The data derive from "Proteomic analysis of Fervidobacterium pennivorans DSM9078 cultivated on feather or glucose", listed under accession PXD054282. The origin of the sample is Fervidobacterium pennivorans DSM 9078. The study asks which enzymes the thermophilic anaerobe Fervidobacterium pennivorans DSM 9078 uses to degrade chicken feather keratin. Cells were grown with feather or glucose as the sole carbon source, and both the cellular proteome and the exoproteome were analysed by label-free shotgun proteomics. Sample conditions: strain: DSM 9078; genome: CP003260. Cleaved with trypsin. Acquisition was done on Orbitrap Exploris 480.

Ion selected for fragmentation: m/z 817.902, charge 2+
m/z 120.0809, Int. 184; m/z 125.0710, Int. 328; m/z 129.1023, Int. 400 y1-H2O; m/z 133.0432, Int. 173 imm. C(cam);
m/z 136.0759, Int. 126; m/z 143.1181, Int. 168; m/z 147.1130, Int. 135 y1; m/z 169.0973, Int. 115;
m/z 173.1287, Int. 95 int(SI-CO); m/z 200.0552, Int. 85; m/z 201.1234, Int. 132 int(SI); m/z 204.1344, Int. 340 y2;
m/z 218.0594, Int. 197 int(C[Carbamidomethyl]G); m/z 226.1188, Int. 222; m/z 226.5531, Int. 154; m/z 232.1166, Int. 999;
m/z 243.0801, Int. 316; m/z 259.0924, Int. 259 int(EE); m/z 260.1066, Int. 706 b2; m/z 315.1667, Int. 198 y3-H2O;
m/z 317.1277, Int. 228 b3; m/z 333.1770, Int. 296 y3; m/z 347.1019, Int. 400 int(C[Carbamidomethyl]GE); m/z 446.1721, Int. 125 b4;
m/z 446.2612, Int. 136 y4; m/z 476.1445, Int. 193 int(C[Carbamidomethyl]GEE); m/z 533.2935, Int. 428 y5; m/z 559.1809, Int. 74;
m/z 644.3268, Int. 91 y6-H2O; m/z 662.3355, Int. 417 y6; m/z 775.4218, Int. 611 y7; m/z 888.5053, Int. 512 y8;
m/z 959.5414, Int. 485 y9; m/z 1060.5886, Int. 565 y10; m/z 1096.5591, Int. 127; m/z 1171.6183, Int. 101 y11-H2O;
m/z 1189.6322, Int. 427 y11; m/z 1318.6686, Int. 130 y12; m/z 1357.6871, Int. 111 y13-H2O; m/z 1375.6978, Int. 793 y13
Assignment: VC[Carbamidomethyl]GEETALLESIEGK
Probability: 0.99
Runners-up: none close
Modified residues: carbamidomethylation on C2; Calculated monoisotopic mass: 1633.7869 Da; Matched intensity: 75%; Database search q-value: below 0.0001; Protein: NADH:ubiquinone oxidoreductase, NADH-binding (51 kD) subunit (Ferpe_1116, H9UCH4); Residues: 273-287; Organism: Fervidobacterium pennivorans; Observed mass: 1633.789 Da; Peptide ends: one end was not made by the enzyme; Stretches of unproven order: V1-C2